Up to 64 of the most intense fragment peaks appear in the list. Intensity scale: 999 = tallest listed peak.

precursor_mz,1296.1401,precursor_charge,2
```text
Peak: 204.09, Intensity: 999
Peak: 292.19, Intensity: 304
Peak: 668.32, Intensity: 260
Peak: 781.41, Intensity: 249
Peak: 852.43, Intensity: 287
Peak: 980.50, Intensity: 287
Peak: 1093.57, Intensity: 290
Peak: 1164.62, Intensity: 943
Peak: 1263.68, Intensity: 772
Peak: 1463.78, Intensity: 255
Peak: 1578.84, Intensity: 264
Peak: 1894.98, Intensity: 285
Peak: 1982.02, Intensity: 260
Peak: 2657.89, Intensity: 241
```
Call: NSFGGFSSTQDTVVALQALSMFGAR
Assignment confidence: good
Formula: C113H175N31O37S | Cleavages seen: 11 of 24 | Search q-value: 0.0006 | Taxon: Dreissena polymorpha | Measured neutral mass: 2590.266 Da | Stretches of unproven order: N1-F6, S8-Q10, T12-V13, S20-R25
Explained peaks: y11 at 1164.62, y12 at 1263.68, y10 at 1093.57, y8 at 852.43, y9 at 980.50, y18 at 1894.98, y15 at 1578.84, y6 at 668.32, y19 at 1982.02, y14 at 1463.78, y7 at 781.41

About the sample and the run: Sample species: Dreissena polymorpha. The protease here was trypsin. The measurements were made on Q Exactive HF.